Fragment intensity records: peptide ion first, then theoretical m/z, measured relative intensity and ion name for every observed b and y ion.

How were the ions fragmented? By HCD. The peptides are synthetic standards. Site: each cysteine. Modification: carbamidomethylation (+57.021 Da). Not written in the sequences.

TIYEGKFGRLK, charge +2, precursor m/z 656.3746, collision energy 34
1097.610 [100%] y9
805.504 [81%] y7
549.309 [79%] y9 2+
215.139 [51%] b2
934.547 [49%] y8
620.388 [33%] y5
473.319 [15%] y4
605.851 [15%] y10 2+
748.483 [15%] y6
378.202 [14%] b3
147.113 [13%] y1
467.777 [13%] y8 2+
403.256 [10%] y7 2+
260.197 [9%] y2

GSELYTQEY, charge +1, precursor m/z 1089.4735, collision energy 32
274.103 [100%] b3
387.187 [52%] b4
182.081 [49%] y1
145.061 [20%] b2
550.251 [12%] b5
311.124 [11%] y2
439.182 [9%] y3
651.298 [7%] b6
540.230 [6%] y4
908.400 [3%] b8
779.357 [2%] b7
703.293 [1%] y5

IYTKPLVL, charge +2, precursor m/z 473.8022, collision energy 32
441.307 [100%] y4
670.450 [48%] y6
132.102 [47%] y1
833.513 [28%] y7
277.155 [23%] b2
231.170 [22%] y2
716.434 [18%] b6
569.402 [15%] y5
815.503 [15%] b7
603.350 [10%] b5
378.202 [4%] b3
344.254 [2%] y3
506.297 [2%] b4
358.721 [1%] b6 2+

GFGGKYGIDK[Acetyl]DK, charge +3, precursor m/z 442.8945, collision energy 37
717.378 [100%] y6
547.272 [81%] y4
432.245 [78%] y3
880.441 [68%] y7
262.140 [53%] y2
205.097 [25%] b2
147.113 [24%] y1
660.356 [18%] y5
561.793 [13%] y10 2+
504.772 [8%] y8 2+
533.282 [5%] y9 2+
667.320 [4%] b7
610.298 [2%] b6

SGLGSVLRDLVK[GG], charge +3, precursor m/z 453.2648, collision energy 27
261.156 [100%] y1
522.314 [54%] y8 2+
550.825 [40%] y9 2+
145.061 [24%] b2
360.224 [24%] y2
258.145 [19%] b3
857.520 [18%] y6
607.367 [16%] y10 2+
744.436 [9%] y5
315.166 [6%] b4
478.798 [6%] y7 2+
635.878 [6%] y11 2+
885.479 [6%] b9
998.563 [6%] b10
429.264 [4%] y6 2+
443.243 [4%] b9 2+
588.335 [3%] y4
956.589 [3%] y7
1100.642 [3%] y9
473.308 [2%] y3
499.785 [2%] b10 2+
1043.621 [2%] y8
1097.631 [2%] b11
402.198 [1%] b5
549.319 [1%] b11 2+